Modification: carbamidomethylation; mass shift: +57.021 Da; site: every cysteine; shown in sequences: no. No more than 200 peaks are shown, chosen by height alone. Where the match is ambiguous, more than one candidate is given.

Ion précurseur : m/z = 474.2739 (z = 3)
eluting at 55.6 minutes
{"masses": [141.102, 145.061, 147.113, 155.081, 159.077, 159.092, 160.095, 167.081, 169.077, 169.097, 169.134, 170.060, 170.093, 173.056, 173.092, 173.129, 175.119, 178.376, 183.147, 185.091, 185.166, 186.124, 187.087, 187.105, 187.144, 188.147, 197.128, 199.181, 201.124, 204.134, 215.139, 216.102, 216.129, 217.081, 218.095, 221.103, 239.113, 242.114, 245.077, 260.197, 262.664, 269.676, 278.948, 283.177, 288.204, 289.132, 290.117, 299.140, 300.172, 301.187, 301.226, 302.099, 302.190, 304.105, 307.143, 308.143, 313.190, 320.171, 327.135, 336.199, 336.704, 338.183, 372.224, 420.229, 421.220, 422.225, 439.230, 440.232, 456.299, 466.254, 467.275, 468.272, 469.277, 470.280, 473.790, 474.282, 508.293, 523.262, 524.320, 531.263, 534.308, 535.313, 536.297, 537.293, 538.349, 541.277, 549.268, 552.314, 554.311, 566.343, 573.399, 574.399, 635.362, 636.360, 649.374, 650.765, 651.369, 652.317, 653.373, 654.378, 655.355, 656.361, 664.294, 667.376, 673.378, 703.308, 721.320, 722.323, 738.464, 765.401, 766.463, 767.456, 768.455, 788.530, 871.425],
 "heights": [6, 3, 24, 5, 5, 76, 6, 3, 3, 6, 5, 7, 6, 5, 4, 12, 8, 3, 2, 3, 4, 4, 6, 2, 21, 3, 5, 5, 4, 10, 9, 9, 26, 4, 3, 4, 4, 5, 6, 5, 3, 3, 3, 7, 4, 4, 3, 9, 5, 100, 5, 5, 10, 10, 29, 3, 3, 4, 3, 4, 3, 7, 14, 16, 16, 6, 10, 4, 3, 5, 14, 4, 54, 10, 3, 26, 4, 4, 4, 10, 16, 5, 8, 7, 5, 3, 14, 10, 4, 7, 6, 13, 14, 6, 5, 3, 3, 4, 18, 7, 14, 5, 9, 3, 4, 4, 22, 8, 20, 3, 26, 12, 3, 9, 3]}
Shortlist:
- GRGPVVSLWPAPGK - 0.99
Calculated monoisotopic mass: 1419.7987 Da
Mass error: +0.8 ppm
Explained intensity: 46%
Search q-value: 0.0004
Source protein: Glycerophosphocholine choline phosphodiesterase ENPP6 (ENPP6, F1N5C8)
Position in protein: 269-282
Species: Bos taurus
Measured neutral mass: 1419.800 Da
Order not shown by the fragments: G1-V5
Identified fragments:
141.102,int(PA-CO)
147.113,y1
155.081,int(GP)
159.092,immonium W
160.095,immonium W isotope
169.097,int(PA)
169.134,int(PV-CO)
186.124,y2-H2O
187.105,y2-NH3
197.128,int(PV)
204.134,y2
283.177,y3-H2O
300.172,int(LW)
301.187,y3
302.190,y3 isotope
372.224,y4
467.275,b5
468.272,prec-H2O^3
469.277,y5
470.280,y5 isotope
538.349,a6
566.343,b6
635.362,b7-H2O
636.360,b7-H2O isotope
653.373,b7
654.378,b7 isotope
655.355,y6
656.361,y6 isotope
738.464,a8
766.463,b8
Probable second peptide in the scan: SLHTLFGDELCK (3+), giving b2 201.124, y2 307.143, b3 338.183, y3 420.229, b4 439.230, y4 549.268, b5 552.314, y5 664.294, y6 721.320, b8 871.425

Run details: Sample organism: Bos taurus. Sample conditions: material: anterior pituitary; treatment: high plane of nutrition; time: 21 weeks of age. The proteins were cleaved with trypsin. The mass spectrometer used was Q Exactive HF, with HCD as the fragmentation method.